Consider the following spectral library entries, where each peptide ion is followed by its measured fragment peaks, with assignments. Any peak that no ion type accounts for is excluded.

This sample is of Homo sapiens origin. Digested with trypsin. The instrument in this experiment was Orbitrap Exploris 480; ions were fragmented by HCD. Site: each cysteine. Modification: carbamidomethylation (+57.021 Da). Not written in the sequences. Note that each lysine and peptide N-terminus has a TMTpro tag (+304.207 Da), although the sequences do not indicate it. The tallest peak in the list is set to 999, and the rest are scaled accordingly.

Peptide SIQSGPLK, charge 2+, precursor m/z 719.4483
305.214	590	cleaved tag
364.251	105	a1
392.246	764	b1
451.319	999	y1
477.334	173	a2
487.320	109	b2-H2O
505.329	499	b2
605.394	92	a3
633.388	564	b3
661.456	456	y3
710.936	82	precursor-NH3(2+)
759.430	113	b5-H2O
777.440	476	b5
805.509	811	y5
916.540	230	y6-NH3
933.566	334	y6
959.580	153	a7
987.578	345	b7
1046.653	213	y7
Match confidence: 95%

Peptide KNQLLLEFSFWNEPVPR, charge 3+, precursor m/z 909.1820
120.080	999	imm(F)
159.091	576	imm(W)
175.119	382	y1
255.145	238	y2-NH3
272.171	175	y2
305.214	608	cleaved tag
369.261	102	b1(2+)
468.293	373	y4
490.311	420	b3(2+)
546.853	575	b4(2+)
603.396	564	b5(2+)
659.938	246	b6(2+)
711.380	120	y6
724.460	337	b7(2+)
832.503	121	b9-H2O(2+)
841.512	120	b9(2+)
897.456	133	y7
1044.526	127	y8
1131.551	328	y9
1278.625	434	y10
1407.669	400	y11
1520.747	425	y12
1633.832	213	y13
Match confidence: 99%

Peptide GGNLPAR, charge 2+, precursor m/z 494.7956
112.087	79	imm(R-NH3)
157.108	56	y1-H2O
158.092	117	y1-NH3
175.118	999	y1
229.129	122	y2-NH3
305.214	212	cleaved tag
326.181	661	y3-NH3
343.208	332	y3
362.235	44	b1
419.256	75	b2
439.265	50	y4-NH3
456.291	119	y4
505.304	96	a3
533.299	686	b3
553.307	88	y5-NH3
618.388	303	a4
627.358	63	y6
646.383	640	b4
Match confidence: 95%

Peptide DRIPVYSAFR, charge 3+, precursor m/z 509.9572
112.087	115	imm(R-NH3)
120.080	486	imm(F)
136.075	158	imm(Y)
158.092	153	y1-NH3
169.133	121	int. PV-CO
175.118	508	y1
197.128	84	int. PV
288.674	281	b2(2+)
305.160	152	y2-NH3
305.213	134	cleaved tag
420.242	106	b1
480.255	133	y4
554.815	283	y9(2+)
559.315	258	b2-NH3
568.323	147	b7(2+)
603.843	113	b8(2+)
643.318	347	y5
672.399	196	b3-NH3
742.386	163	y6
822.412	51	y7-NH3
839.438	999	y7
952.523	213	y8
Match confidence: 99%

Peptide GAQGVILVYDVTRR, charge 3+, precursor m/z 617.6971
112.087	156	imm(R-NH3)
136.075	422	imm(Y)
158.092	144	y1-NH3
175.119	970	y1
266.171	373	y4(2+)
305.214	578	cleaved tag
362.235	116	b1
405.216	94	y6(2+)
433.272	157	b2
454.749	112	y7(2+)
511.292	131	y8(2+)
514.309	103	y4-NH3
531.335	260	y4
561.331	141	b3
567.834	131	y9(2+)
629.335	113	y5-NH3
646.362	119	y5
689.426	143	a5
717.420	999	b5
792.398	310	y6-NH3
809.425	253	y6
830.504	508	b6
891.465	237	y7-NH3
908.492	206	y7
943.585	128	b7
1004.552	274	y8-NH3
1021.577	156	y8
1117.636	189	y9-NH3
1134.658	167	y9
Match confidence: 99%